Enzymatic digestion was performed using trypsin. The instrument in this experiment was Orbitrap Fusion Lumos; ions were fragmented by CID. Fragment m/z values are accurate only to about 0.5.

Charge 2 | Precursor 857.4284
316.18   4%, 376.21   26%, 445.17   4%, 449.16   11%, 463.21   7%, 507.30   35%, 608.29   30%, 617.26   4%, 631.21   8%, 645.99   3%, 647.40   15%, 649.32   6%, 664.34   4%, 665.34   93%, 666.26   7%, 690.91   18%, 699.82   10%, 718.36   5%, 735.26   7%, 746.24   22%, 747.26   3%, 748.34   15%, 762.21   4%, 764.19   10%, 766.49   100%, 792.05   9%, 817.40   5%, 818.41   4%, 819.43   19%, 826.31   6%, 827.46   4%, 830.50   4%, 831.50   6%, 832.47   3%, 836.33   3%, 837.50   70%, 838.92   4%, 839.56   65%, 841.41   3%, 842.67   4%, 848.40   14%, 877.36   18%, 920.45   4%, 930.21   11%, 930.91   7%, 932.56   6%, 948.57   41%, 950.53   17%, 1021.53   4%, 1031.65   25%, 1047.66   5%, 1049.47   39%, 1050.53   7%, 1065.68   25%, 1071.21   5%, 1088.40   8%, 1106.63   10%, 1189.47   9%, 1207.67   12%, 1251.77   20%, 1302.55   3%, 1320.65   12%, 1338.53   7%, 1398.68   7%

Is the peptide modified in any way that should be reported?
Yes, specifically a TMT 6/10/11-plex tag on K12.

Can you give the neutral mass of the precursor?
Taking the proton mass 1.00728 off the m/z and then multiplying by 2 gives 1712.842 Da.

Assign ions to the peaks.
y5+ 766.49
y4+ 665.34
y6+ 837.50
b7+ 948.57
b8+ 1049.47
y2+ 507.30
y3+ 608.29
y1+ 376.21
b8-H2O+ 1031.65
y8+ 1065.68
b5-H2O+ 746.24
y9+ 1251.77
y6-H2O+ 819.43
y10-H2O++ 690.91
b6+ 877.36
y7+ 950.53
y5-H2O+ 748.34
y4-H2O+ 647.40
parent-H2O++ 848.40
b10+ 1207.67
b11-H2O+ 1320.65
y10++ 699.82
b9+ 1106.63
b5+ 764.19
b10-H2O+ 1189.47
b9-H2O+ 1088.40
b4-H2O+ 631.21
b3+ 463.21
y4+ iso1 666.26
b11+ 1338.53
y10+ 1398.68
b8+ iso1 1050.53
y7-H2O+ 932.56
b4+ 649.32
y8-H2O+ 1047.66
b2+ 316.18
a8+ 1021.53
b3-H2O+ 445.17
a7+ 920.45
b5-H2O+ iso1 747.26

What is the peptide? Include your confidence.
EWFWDLATGTMK(tmt), probability 99%

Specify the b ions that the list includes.
b2, b3, b4, b5, b6, b7, b8, b9, b10 and b11.

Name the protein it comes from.
Hemopexin (HPX, P02790), residues 167 to 178.

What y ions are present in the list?
y1, y2, y3, y4, y5, y6, y7, y8, y9 and y10.